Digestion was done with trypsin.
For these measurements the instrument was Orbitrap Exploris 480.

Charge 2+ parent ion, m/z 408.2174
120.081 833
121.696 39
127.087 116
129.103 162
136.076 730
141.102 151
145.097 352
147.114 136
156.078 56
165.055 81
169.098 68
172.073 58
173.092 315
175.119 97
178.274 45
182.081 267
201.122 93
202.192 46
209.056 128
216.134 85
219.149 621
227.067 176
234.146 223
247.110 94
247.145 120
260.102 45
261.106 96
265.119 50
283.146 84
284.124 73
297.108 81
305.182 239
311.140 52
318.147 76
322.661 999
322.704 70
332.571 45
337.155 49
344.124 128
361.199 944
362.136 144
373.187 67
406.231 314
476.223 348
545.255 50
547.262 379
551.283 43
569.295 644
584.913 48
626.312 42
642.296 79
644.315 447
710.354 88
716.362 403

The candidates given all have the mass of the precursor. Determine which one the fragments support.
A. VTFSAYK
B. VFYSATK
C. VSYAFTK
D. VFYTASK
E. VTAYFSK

It is D, VFYTASK. b and y ions with a match: 3 for A, 5 for B, 2 for C, 7 for D and 4 for E.

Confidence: near certain
Ions assigned:
F immonium 120.081
y1-H2O 129.103
Y immonium 136.076
y1 147.114
y2-H2O 216.134
a2 219.149
y2 234.146
b2 247.145
y3 305.182
y4 406.231
y5-H2O 551.283
y5 569.295
y6 716.362